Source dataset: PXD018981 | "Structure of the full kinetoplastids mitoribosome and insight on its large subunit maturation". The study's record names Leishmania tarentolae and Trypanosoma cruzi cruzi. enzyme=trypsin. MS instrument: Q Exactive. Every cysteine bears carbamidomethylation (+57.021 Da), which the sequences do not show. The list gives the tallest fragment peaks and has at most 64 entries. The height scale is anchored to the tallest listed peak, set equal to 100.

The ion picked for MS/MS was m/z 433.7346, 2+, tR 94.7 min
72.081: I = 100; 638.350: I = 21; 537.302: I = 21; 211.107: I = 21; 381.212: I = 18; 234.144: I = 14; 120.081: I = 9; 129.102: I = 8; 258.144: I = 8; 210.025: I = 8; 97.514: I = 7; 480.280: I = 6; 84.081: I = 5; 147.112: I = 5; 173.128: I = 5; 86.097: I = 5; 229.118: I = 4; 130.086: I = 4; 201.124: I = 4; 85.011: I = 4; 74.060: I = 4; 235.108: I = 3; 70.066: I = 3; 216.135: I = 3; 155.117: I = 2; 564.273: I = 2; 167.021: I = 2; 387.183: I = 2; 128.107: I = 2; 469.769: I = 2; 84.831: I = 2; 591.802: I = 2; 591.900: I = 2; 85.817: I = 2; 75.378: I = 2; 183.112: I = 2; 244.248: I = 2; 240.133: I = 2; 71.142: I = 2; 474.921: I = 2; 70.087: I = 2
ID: [Acetyl]-SVTGVFSK
Confidence: confident
Close rivals: none close
Molecular formula: C39H63N9O13 | Bonds covered: 6 of 7 | Residues the ladder does not order: S1-V2
Labelled peaks:
72.081: V immonium
74.060: T immonium
84.081: K-NH3 immonium
120.081: F immonium
129.102: y1-H2O+
130.086: y1-NH3+
147.112: y1+
201.124: a2+
211.107: b2-H2O+
216.135: y2-H2O+
229.118: b2+
234.144: y2+
235.108: FS internal
240.133: VTG-H2O internal
258.144: VTG internal
381.212: y3+
387.183: b4+
480.280: y4+
537.302: y5+
638.350: y6+